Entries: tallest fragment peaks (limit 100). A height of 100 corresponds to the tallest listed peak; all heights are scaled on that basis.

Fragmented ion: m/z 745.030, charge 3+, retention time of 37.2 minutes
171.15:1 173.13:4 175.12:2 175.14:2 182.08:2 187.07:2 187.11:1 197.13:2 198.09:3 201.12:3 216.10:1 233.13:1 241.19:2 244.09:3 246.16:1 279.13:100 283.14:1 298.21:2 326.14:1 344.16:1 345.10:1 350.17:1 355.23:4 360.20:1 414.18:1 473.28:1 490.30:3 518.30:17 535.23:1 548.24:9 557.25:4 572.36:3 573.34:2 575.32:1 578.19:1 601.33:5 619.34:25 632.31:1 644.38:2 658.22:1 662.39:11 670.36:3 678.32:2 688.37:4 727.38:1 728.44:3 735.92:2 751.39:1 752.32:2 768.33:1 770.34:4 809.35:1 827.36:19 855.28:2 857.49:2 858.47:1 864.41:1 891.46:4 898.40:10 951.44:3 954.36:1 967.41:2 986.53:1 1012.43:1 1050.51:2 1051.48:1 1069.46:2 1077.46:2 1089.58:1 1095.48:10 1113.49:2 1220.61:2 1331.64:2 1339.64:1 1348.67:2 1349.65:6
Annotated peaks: y1 (175.12); y2 (246.16); y3 (360.20); y4 (473.28); y5 (572.36); y7 (728.44); y8 (857.49); y9 (986.53); b2 (201.12); a2 (173.13)
Call: SIVSSAEEDESLEEGVVINAR
Est. probability: 0.90
Theoretical neutral mass: 2232.0758 Da
Matched intensity: 7%
Backbone bonds with an ion: 9 of 20
Measured neutral mass: 2232.068 Da
Residues the ladder does not order: S1-I2, V3-L12, G15-V16

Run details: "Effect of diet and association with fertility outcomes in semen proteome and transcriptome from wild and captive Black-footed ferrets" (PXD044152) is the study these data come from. This one is from Mustela nigripes. The sample: material: semen (pooled by diet group); method: C18 nanoLC 60 min, Orbitrap Exploris 480, data-dependent acquisition. Enzyme: trypsin.